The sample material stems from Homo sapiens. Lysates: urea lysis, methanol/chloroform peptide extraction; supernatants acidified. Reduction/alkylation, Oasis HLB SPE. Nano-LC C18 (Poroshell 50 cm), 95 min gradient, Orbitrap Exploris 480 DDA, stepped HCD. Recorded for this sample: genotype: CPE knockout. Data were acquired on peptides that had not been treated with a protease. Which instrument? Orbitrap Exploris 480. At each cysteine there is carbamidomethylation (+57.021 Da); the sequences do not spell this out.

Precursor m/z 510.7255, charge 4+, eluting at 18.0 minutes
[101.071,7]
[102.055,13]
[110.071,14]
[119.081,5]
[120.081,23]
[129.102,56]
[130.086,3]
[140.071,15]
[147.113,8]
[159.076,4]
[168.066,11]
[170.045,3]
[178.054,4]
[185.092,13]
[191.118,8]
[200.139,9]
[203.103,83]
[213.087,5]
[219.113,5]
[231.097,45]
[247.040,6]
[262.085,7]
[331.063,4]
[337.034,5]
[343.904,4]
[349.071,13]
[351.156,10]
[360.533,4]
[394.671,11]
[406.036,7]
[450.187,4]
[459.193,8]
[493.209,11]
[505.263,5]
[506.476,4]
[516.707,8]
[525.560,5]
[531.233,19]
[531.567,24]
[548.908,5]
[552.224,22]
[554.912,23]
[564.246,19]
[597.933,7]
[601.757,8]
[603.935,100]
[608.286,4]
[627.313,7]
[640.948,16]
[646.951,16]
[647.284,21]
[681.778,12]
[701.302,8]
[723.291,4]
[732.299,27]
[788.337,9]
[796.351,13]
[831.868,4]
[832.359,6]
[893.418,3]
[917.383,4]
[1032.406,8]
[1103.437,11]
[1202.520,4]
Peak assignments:
147.113,y1 +K
493.209,y4 +GCE
564.246,y5 +A
701.302,y6 +H
351.156,y6²⁺
788.337,y7 +S
394.671,y7²⁺
917.383,y8 +E
459.193,y8²⁺
1032.406,y9 +D
516.707,y9²⁺
1103.437,y10 +A
552.224,y10²⁺
1202.520,y11 +V
601.757,y11²⁺
681.778,y12²⁺ +C
732.299,y13²⁺ +T
796.351,y14²⁺ +K
531.233,y14³⁺
831.868,y15²⁺ +A
554.912,y15³⁺
603.935,y16³⁺ +F
646.951,y17³⁺ +E
231.097,b2 +TE
129.102,y1-H2O
130.086,y1-NH3
450.187,y8-H2O²⁺
723.291,y13-H2O²⁺
213.087,b2-H2O
203.103,a2
506.476,precursor-NH3⁴⁺
191.118,internal FA-CO
200.139,internal AK
219.113,internal FA
262.085,internal TC
102.055,immonium E
110.071,immonium H
120.081,immonium F
531.567,y14³⁺ M+1
647.284,y17³⁺ M+1
Match: TEFAKTCVADESHAGCEK
Chance of being right: 99%
Other candidates: none
PTMs: only the fixed ones | Elemental formula: C83H130N24O32S2 | Calculated mass: 2038.8724 Da | Mass error: +0.2 ppm | Intensity explained: 81% | Backbone bonds with an ion: 15 of 17 | Neutral mass: 2038.873 Da